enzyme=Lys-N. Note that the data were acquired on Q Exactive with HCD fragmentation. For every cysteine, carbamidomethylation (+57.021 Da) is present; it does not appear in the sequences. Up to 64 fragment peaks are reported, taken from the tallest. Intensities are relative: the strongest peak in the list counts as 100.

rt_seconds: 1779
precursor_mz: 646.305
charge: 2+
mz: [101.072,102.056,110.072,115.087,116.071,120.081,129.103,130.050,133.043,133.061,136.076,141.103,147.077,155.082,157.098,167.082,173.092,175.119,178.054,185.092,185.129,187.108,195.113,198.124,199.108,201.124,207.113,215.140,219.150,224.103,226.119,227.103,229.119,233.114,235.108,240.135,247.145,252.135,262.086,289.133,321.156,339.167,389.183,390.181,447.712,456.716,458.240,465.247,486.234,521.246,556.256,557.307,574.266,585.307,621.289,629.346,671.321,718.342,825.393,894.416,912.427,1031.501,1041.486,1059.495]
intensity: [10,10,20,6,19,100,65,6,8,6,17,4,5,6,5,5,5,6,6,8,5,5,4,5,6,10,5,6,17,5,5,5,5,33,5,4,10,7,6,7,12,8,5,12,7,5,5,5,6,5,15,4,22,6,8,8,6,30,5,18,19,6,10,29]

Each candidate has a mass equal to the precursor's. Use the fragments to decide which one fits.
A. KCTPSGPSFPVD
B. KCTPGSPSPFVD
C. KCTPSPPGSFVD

Answer C: KCTPSPPGSFVD.

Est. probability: 0.99
Fragment annotation: 120.08 is F immonium; 233.11 is y2+; 718.34 is y7+; 1059.50 is b10+; 574.27 is b5+; 912.43 is b9+; 894.42 is b9-H2O+; 219.15 is internal FV-CO; 556.26 is b5-H2O+; 390.18 is b3+; 1041.49 is b10-H2O+; 247.15 is internal FV; 185.09 is internal PS; 621.29 is y6+; 339.17 is internal SPPG; 133.04 is C(cam) immonium; 252.14 is internal PPG; 289.13 is b2+; 447.71 is b9-H2O++; 1031.50 is a10+; 155.08 is internal PG; 671.32 is b6+; 486.23 is internal PPGSF; 262.09 is internal CT; 199.11 is internal TP; 585.31 is internal PPGSFV; 167.08 is internal PS-H2O; 825.39 is b8+; 157.10 is internal PS-CO; 456.72 is b9++; 521.25 is b10-H2O++; 235.11 is internal SF; 207.11 is internal SF-CO; 389.18 is internal PGSF; 195.11 is internal PP